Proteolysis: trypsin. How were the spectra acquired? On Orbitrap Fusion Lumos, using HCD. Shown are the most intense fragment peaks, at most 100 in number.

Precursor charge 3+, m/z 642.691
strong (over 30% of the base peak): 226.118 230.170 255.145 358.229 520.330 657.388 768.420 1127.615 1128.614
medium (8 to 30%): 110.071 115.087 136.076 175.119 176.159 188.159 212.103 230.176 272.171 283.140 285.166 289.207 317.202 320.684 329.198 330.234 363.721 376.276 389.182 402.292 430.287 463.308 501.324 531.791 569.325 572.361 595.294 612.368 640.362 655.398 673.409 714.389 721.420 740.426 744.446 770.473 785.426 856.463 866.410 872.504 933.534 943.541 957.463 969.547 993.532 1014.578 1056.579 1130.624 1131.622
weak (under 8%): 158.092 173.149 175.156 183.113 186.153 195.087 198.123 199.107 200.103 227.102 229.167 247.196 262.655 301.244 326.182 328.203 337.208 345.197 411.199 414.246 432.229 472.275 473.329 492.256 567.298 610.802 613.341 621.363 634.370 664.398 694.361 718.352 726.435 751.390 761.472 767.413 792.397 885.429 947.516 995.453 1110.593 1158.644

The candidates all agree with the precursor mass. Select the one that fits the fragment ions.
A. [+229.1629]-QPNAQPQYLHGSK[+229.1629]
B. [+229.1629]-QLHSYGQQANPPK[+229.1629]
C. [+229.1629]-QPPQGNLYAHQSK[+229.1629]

A, namely [+229.1629]-QPNAQPQYLHGSK[+229.1629]. Counting the matched b and y ions gives 13 for A, 3 for B and 4 for C.

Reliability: almost certain
Identified fragments: 110.071 -> immonium H; 136.076 -> immonium Y; 230.170 -> intact tag; 283.140 -> internal PNA; 320.684 -> y4-NH3 2+; 329.198 -> y4 2+; 330.234 -> a1; 358.229 -> b1; 376.276 -> y1; 389.182 -> internal PQY; 411.199 -> internal PNAQ; 463.308 -> y2; 520.330 -> y3; 569.325 -> b3; 612.368 -> a4; 640.362 -> b4; 657.388 -> y4; 740.426 -> a5; 751.390 -> b5-NH3; 768.420 -> b5; 770.473 -> y5; 933.534 -> y6; 993.532 -> b7; 1158.644 -> y8